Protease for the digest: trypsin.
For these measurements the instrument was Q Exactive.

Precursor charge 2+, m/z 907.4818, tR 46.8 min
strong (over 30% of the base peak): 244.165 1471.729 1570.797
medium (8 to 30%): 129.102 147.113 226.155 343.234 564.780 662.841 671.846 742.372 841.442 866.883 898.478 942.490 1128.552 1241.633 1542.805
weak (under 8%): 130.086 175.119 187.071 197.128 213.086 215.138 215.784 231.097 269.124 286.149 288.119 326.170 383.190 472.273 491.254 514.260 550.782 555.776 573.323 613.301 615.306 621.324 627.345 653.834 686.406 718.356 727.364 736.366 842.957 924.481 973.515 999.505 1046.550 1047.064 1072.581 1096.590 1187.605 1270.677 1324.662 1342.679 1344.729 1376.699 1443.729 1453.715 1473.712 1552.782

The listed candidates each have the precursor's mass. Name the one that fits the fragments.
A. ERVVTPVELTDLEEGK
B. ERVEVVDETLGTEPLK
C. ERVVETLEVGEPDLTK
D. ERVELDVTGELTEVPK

D

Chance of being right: 0.99
Peaks accounted for: 244.165 -> y2, 1570.797 -> b14, 1471.729 -> b13, 1128.552 -> b10, 226.155 -> y2-H2O, 1542.805 -> a14, 742.372 -> b6, 662.841 -> b12-H2O(2+), 129.102 -> y1-H2O, 147.113 -> y1, 564.780 -> b10(2+), 841.442 -> b7, 671.846 -> b12(2+), 343.234 -> y3, 898.478 -> precursor-H2O(2+), 1241.633 -> b11, 942.490 -> b8, 727.364 -> b13-H2O(2+), 999.505 -> b9, 1443.729 -> a13, 231.097 -> int TE, 1342.679 -> b12, 1072.581 -> y10, 1324.662 -> b12-H2O, 621.324 -> b11(2+), 842.957 -> y15(2+), 514.260 -> b4, 1453.715 -> b13-H2O, 197.128 -> int VP, 736.366 -> b13(2+), 1552.782 -> b14-H2O, 288.119 -> int TGE, 491.254 -> b9-H2O(2+), 627.345 -> b5, 269.124 -> b2-NH3, 973.515 -> y9, 573.323 -> y5, 130.086 -> y1-NH3, 187.071 -> int GE, 472.273 -> y4, 215.138 -> int LT, 555.776 -> b10-H2O(2+), 286.149 -> b2, 213.086 -> int TE-H2O, 326.170 -> int EVP, 924.481 -> b8-H2O, 686.406 -> y6, 1187.605 -> y11